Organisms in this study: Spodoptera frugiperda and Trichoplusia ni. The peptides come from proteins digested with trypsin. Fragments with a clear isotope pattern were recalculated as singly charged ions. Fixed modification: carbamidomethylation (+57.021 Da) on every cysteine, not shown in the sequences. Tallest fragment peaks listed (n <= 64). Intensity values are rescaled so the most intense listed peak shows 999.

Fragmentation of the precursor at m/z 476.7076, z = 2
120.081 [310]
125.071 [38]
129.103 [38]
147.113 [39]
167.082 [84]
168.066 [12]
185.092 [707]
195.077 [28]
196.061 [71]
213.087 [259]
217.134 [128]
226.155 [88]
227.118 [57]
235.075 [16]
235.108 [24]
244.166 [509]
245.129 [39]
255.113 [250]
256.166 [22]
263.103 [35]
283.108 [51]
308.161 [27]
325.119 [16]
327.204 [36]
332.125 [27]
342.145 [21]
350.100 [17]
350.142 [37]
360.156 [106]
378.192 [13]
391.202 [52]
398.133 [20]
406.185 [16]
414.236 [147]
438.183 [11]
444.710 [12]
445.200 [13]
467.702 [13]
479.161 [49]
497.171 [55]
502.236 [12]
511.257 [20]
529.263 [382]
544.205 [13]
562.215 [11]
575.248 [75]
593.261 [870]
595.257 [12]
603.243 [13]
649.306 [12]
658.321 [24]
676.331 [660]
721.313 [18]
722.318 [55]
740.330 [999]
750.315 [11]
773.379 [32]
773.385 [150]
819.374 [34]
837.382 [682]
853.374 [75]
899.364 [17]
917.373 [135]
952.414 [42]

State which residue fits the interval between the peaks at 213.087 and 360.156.
They sit 147.069 apart, and that matches phenylalanine (F) (residue mass 147.068).

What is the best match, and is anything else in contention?
DPFDSM(+15.99)PK, confident, 99%

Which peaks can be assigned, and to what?
147.113: y1, 244.166: y2, 391.202: y3, 593.261: y5, 740.330: y6, 837.382: y7, 213.087: b2, 360.156: b3, 562.215: b5, 129.103: y1-H2O, 226.155: y2-H2O, 327.204: y3-CH4SO, 414.236: y4-CH4SO, 529.263: y5-CH4SO, 575.248: y5-H2O, 676.331: y6-CH4SO, 722.318: y6-H2O, 773.385: y7-CH4SO, 819.374: y7-H2O, 195.077: b2-H2O, 342.145: b3-H2O, 544.205: b5-H2O, 185.092: a2, 444.710: prec-CH4SO²⁺, 467.702: prec-H2O²⁺, 952.414: prec, 217.134: int. PF-CO, 235.075: int. SM(+15.99), 235.108: int. FD-CO, 245.129: int. PF, 263.103: int. FD, 350.100: int. DSM(+15.99), 497.171: int. FDSM(+15.99), 120.081: F immonium

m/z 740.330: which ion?
You are looking at y6 at m/z 740.330, which corresponds to the last 6 residues (FDSMPK), charge 1+.

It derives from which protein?
Elongation factor 1-gamma (LOC118267505, A0A9R0EJ91, Spodoptera frugiperda), residues 286 to 293 (other genes whose proteins hold it: 2).

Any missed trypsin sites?
No.

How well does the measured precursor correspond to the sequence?
The deviation from the calculated m/z of 476.7077 is -0.1 ppm.